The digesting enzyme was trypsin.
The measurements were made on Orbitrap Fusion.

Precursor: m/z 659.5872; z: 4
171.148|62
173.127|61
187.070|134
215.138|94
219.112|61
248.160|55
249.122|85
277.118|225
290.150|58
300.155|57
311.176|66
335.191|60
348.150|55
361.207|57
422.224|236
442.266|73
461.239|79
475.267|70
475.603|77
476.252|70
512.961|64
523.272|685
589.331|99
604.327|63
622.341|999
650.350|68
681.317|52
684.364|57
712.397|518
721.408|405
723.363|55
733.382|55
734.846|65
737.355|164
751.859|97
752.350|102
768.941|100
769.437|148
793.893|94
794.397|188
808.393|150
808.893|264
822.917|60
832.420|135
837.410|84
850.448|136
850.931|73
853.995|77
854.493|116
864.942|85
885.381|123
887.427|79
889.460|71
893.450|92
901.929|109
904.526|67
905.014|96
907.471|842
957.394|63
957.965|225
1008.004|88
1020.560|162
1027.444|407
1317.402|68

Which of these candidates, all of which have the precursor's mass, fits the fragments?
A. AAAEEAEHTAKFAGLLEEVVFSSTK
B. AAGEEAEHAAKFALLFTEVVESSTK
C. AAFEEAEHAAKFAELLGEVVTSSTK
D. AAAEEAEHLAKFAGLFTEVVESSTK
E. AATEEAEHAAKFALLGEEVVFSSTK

Answer: C
How many b and y ions match? 3 for A, 4 for B, 18 for C, 4 for D and 3 for E.

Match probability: 99%
Labelled peaks: 187.070 -> int GE | 219.112 -> int AF | 248.160 -> y2 | 249.122 -> int FE-CO | 277.118 -> int FE | 290.150 -> b3 | 300.155 -> int LGE | 335.191 -> y3 | 361.207 -> y7(2+) | 422.224 -> y4 | 461.239 -> int FAEL | 476.252 -> int KFAE | 523.272 -> y5 | 604.327 -> y6-H2O | 622.341 -> y6 | 721.408 -> y7 | 751.859 -> b14(2+) | 808.393 -> b15(2+) | 808.893 -> b15(2+) iso1 | 850.448 -> y8 | 864.942 -> b16(2+) | 885.381 -> b8 | 889.460 -> y9-H2O | 893.450 -> b17(2+) | 907.471 -> y9 | 957.965 -> b18(2+) | 1020.560 -> y10 | 1027.444 -> b10